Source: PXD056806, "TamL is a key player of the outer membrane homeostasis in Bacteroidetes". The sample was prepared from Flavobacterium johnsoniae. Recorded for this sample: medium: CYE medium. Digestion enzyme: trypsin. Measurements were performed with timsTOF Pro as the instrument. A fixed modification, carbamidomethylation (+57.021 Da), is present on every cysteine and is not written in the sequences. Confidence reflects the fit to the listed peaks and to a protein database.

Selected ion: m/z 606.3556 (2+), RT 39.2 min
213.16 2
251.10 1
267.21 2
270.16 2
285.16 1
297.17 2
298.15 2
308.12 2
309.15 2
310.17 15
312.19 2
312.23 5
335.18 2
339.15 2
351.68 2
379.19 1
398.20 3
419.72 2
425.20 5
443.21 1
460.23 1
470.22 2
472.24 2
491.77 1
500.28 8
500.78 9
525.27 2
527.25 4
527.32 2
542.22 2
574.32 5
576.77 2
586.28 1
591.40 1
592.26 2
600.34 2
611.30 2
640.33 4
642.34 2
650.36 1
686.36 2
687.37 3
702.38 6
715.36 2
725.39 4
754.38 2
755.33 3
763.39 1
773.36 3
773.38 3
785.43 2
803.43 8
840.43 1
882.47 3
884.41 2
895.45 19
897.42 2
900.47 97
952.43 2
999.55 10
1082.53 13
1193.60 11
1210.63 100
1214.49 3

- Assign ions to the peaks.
  - 213.16: b2
- 312.23: b3
- 491.77: y9-NH3²⁺
- 500.28: y9²⁺
- 500.78: y9²⁺ M+1
- 527.25: internal PTQEA
- 574.32: y5
- 640.33: internal PTQEAI
- 702.38: y6
- 785.43: y7-H2O
- 803.43: y7
- 882.47: y8-H2O
- 900.47: y8
- 999.55: y9

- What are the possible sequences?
  #1 VLVPTQEAINK, probability 99%
Looks chimeric with: KWGNISVDYK/2 at m/z 605.32, with y3 425.20, y5 611.30, b6 686.36, y8 895.45